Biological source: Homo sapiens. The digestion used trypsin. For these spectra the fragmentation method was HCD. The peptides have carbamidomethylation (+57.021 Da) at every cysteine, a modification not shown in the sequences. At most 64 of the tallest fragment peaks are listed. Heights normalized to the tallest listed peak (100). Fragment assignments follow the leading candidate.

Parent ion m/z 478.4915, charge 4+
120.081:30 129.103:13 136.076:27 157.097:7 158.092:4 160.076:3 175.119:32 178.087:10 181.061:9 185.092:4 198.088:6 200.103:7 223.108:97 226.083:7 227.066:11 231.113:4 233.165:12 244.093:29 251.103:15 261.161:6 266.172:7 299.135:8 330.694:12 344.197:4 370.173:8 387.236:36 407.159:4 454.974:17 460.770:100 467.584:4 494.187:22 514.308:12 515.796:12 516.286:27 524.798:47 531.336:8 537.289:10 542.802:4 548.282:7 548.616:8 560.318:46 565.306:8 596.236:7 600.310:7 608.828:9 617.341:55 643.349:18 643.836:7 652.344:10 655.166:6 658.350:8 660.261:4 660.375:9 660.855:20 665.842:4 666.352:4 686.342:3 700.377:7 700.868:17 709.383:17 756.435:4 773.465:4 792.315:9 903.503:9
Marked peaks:
ion	m/z
y1	175.119
y4	531.336
y4(2+)	266.172
y5	660.375
y5(2+)	330.694
y6	773.465
y6(2+)	387.236
y7(2+)	460.770
y8(2+)	524.798
y9(2+)	560.318
y10(2+)	617.341
y11(2+)	660.855
y12(2+)	709.383
b2	251.103
b4	494.187
b7	792.315
y1-17	158.092
y4-17	514.308
y5-17	643.349
y6-17	756.435
y7-17	903.503
y8-18(2+)	515.796
y8-17(2+)	516.286
y10-17(2+)	608.828
y11-17(2+)	652.344
y12-18(2+)	700.377
y12-17(2+)	700.868
b6-18	660.261
a2	223.108
int PS-28	157.097
int PS	185.092
int AQ	200.103
int FL-28	233.165
int QD	244.093
int FL	261.161
int PSN	299.135
int PSNA	370.173
int YQD	407.159
F immonium	120.081
Y immonium	136.076
Ranked matches:
1. SYQDPSNAQFLESIRR	secure
Modified residues: none
Calculated monoisotopic mass: 1909.9282 Da
Bonds covered: 11 of 15
From protein: NSFL1 cofactor p47 (NSFL1C, Q9UNZ2)
Species: Homo sapiens